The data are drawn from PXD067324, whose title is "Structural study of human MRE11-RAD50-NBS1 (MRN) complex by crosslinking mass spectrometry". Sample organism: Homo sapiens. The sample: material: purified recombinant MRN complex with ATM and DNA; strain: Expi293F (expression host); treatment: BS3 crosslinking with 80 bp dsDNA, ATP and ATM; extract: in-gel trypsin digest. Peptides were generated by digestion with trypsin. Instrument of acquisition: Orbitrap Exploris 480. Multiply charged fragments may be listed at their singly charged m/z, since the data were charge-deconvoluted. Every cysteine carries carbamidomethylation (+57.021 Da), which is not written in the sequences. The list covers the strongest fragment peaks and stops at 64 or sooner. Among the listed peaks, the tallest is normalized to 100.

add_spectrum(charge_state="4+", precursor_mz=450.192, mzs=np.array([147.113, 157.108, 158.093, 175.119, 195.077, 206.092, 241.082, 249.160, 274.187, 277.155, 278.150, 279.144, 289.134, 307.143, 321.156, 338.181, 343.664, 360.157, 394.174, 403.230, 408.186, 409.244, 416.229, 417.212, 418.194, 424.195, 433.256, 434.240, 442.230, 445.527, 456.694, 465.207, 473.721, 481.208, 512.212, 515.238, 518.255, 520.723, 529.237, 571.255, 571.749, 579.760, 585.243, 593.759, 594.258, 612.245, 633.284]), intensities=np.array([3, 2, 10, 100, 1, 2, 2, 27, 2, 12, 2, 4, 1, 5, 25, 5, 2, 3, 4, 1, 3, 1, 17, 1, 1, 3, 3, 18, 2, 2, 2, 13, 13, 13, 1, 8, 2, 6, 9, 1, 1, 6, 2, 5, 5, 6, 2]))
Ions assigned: -
Rank 1: not identified
Precursor neutral mass: 1796.739 Da